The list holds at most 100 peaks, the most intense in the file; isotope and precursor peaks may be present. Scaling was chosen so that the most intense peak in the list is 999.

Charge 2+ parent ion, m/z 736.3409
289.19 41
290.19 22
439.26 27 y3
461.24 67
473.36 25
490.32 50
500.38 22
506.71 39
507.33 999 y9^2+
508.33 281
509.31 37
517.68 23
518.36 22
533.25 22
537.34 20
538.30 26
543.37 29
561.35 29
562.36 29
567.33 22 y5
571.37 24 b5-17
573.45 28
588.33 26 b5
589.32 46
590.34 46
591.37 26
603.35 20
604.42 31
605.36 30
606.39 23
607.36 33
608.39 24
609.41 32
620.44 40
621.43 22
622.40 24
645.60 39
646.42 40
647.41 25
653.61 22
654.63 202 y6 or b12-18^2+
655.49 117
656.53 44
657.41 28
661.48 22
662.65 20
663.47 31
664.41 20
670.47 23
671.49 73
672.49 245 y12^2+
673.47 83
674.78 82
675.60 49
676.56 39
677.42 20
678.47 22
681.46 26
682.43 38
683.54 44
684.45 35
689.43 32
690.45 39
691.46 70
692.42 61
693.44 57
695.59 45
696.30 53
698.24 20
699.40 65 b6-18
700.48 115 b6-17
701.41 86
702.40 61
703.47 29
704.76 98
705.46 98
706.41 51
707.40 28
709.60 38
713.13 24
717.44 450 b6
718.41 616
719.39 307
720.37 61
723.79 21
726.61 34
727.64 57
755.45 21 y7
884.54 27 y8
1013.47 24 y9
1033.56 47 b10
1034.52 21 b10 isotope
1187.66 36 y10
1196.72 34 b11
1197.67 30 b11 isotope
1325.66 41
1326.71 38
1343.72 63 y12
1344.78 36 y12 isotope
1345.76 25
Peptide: KGVC[Propionamide]EETSGAYEK (prob. 75%)
Precursor neutral mass: 1470.667 Da

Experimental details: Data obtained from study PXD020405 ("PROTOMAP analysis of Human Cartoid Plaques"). The sample is from Homo sapiens. Sample conditions: material: carotid atherosclerotic plaque tissue; clinical group: carotid atherosclerosis; method: SDS-PAGE in-gel tryptic digest, label-free LC-MS/MS; fraction: gel band 2. The peptides come from proteins digested with trypsin. For these spectra the fragmentation method was CID. Low-resolution MS/MS; allow 0.5 m/z on fragment masses.